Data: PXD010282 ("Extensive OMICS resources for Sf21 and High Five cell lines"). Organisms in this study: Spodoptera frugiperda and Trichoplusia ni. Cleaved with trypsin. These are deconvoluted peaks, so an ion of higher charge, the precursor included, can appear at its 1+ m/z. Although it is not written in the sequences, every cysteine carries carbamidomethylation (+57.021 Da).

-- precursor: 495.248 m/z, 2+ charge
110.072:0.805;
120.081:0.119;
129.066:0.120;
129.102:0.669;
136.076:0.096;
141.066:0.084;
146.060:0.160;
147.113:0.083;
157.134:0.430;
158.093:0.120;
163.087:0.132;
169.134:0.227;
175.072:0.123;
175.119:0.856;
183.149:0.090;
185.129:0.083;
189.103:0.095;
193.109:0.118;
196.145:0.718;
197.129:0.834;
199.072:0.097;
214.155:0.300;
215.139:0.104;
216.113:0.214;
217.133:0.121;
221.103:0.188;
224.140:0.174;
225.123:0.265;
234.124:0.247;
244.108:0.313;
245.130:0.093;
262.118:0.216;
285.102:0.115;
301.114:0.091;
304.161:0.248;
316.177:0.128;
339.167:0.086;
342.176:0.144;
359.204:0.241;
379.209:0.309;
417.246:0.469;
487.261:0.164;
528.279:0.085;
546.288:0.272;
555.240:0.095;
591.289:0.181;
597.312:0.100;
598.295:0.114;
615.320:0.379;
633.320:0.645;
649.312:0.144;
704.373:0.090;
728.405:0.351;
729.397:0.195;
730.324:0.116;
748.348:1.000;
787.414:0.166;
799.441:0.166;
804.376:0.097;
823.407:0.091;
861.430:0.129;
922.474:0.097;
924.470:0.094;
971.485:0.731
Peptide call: QLDSEIER
Confidence: 0.55
Other contenders: QLDSELER (0.40)
The I/L forms fit the peaks equally well.
Precursor neutral mass: 988.481 Da
Peak annotations for the first candidate: 748.348 [y6], 175.119 [y1], 633.320 [y5], 417.246 [y3], 214.155 [a2], 546.288 [y4], 225.123 [b2-17], 304.161 [y2], 224.140 [b2-18], 861.430 [y7], 158.093 [y1-17], 555.240 [b5-18], 339.167 [b3-18], 528.279 [y4-18]